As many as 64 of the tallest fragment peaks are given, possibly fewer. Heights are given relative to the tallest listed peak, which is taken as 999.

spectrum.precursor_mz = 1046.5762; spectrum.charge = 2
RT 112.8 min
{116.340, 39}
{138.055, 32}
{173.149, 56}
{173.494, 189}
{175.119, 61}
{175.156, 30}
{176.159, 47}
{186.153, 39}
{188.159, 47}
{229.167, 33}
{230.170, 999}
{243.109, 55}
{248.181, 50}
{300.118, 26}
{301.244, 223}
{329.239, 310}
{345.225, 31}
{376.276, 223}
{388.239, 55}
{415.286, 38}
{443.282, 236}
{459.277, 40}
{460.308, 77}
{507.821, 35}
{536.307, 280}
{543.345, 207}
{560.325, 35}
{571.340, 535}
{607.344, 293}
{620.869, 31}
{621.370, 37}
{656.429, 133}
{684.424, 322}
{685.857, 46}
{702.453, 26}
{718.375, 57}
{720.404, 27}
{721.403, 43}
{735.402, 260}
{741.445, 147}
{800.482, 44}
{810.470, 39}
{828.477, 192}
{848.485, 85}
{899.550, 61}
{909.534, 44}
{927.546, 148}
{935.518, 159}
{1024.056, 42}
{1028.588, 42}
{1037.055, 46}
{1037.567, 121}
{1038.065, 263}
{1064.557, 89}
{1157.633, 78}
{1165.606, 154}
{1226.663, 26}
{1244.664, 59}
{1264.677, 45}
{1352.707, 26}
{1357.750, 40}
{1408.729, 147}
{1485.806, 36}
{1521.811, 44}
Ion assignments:
230.17	cleaved tag
243.11	int NQ
301.24	a1
329.24	b1
376.28	y1
415.29	a2
443.28	b2
536.31	y2
543.35	a3
571.34	b3
607.34	y3
656.43	a4
684.42	b4
718.38	y4-NH3
735.40	y4
741.45	b5
800.48	a6
810.47	b6-H2O
828.48	b6
848.49	y5
899.55	a7
909.53	b7-H2O
927.55	b7
935.52	y6
1028.59	b8
1037.57	precursor-H2O 2+
1038.07	precursor-NH3 2+
1064.56	y7
1157.63	b9
1165.61	y8
1226.66	b10-H2O
1244.66	b10
1264.68	y9
1357.75	b11
1408.73	y11
1485.81	b12
1521.81	y12
Peptide: (+229.16)-VNQIGSVTESIQAC(+57.02)K(+229.16), 0.50 / (+229.16)-VNQIGSVTESLQAC(+57.02)K(+229.16), 0.50
Observed mass: 2091.138 Da

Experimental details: The sample is from Sus scrofa domesticus. Recorded for this sample: strain: Large White; material: myocardial tissue. The digesting enzyme was trypsin. Setup: Orbitrap Fusion, HCD.